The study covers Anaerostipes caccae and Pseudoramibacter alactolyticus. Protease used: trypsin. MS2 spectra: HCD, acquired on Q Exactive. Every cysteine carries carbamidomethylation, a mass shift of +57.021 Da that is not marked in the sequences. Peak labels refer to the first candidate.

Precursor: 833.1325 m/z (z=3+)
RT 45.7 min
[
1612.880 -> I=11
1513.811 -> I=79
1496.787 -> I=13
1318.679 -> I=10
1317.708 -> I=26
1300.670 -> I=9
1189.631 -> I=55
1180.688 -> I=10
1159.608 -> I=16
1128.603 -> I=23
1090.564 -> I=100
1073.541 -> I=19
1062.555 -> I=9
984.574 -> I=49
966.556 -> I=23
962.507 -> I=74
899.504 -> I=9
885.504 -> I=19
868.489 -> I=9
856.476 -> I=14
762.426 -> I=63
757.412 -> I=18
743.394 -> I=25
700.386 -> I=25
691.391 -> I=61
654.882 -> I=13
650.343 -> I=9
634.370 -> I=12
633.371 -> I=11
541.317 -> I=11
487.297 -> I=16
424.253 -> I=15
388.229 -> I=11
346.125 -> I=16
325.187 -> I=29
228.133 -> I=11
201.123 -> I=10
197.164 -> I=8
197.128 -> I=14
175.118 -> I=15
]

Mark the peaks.
y1: 175.12
internal VP: 197.13
internal IS: 201.12
internal VQ: 228.13
internal PVQ: 325.19
internal SEE: 346.13
y3: 388.23
internal VPVQ: 424.25
y4: 487.30
b10++: 541.32
y5: 634.37
y12-H2O++: 650.34
b12++: 654.88
y6: 691.39
b6: 700.39
b7: 757.41
y7: 762.43
b16++: 868.49
b8: 885.50
y17++: 899.50
y9: 962.51
b9-H2O: 966.56
b9: 984.57
y10-NH3: 1073.54
y10: 1090.56
y21++: 1128.60
b11: 1180.69
y11: 1189.63
y12-NH3: 1300.67
y12: 1317.71
y14-NH3: 1496.79
y14: 1513.81
y15: 1612.88

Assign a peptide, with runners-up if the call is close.
KISEEIGKVPVQVQEAAGFVVNR - 0.99

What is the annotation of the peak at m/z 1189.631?
Identity of m/z 1189.631: y11 - the last 11 residues (VQEAAGFVVNR), charge 1+.

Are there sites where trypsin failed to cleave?
The chain stayed uncut after K1 and K8, which makes 2.

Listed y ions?
y1, y3, y4, y5, y6, y7, y9, y10, y11, y12, y14, y15, y17 and y21.